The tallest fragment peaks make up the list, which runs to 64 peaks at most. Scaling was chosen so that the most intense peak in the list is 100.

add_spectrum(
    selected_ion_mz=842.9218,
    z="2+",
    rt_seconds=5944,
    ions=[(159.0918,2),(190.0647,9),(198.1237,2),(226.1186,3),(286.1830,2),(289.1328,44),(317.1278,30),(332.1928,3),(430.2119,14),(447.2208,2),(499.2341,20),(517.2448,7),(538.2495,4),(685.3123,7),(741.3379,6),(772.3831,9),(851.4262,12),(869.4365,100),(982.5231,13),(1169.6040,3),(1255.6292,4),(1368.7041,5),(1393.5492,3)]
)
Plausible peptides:
1. (+57.02)-C(+57.02)VLSWLPPLDDGGAK 75%
Marked peaks: 159.0918 -> Imm-W | 190.0647 -> a1 | 289.1328 -> a2 | 317.1278 -> b2 | 332.1928 -> y4 | 430.2119 -> b3 | 447.2208 -> y5 | 499.2341 -> b4-H2O | 517.2448 -> b4 | 538.2495 -> internal PPLDD | 685.3123 -> b5-H2O | 772.3831 -> y8 | 851.4262 -> y9-H2O | 869.4365 -> y9 | 982.5231 -> y10 | 1255.6292 -> y12 | 1368.7041 -> y13

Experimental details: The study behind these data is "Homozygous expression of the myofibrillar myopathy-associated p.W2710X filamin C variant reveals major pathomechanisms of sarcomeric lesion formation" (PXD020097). Species sampled: Mus musculus. The study examines homozygous knock-in mice carrying the myofibrillar myopathy-associated filamin C p.W2711X truncation to uncover mechanisms of sarcomeric lesion formation. Type I and type II fibers were laser-microdissected from soleus muscle of homozygous and wild-type mice and compared by label-free spectral-counting proteomics. The protease here was trypsin. Spectrometer: Q Exactive.